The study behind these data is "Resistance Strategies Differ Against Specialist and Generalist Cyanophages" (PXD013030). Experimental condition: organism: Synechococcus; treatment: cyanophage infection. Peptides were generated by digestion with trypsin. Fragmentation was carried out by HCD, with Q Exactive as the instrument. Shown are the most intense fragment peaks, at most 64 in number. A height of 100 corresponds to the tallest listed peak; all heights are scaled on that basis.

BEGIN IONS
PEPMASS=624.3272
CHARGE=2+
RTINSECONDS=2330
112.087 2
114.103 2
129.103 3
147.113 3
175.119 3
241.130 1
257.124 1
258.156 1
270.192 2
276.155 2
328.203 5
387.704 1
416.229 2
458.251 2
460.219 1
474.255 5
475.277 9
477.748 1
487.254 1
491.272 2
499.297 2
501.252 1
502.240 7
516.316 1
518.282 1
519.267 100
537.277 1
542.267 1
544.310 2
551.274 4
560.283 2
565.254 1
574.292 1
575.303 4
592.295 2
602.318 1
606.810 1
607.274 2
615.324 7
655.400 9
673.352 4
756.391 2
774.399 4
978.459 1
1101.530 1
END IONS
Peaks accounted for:
y1 +K: 147.113
y2 +E: 276.155
y4 +PT: 474.255
y5 +T: 575.303
y8 +HHE: 978.459
b2 +LR: 270.192
b4 +HH: 544.310
b5 +E: 673.352
b6 +T: 774.399
b6 2+: 387.704
b9 2+ +PTE: 551.274
y1-H2O: 129.103
b6-H2O: 756.391
b8-H2O 2+: 477.748
b9-H2O 2+: 542.267
a4: 516.316
parent-H2O 2+: 615.324
Imm-R-NH3: 112.087
ID: LRHHETPTEK (confidence 99%)
Formula: C53H86N18O17 | Monoisotopic mass: 1246.6418 Da | Mass error: -1.6 ppm | Matched intensity: 23% | Cleavages seen: 6 of 9 | Neutral mass: 1246.640 Da | Residues the ladder does not order: L1-R2, P7-T8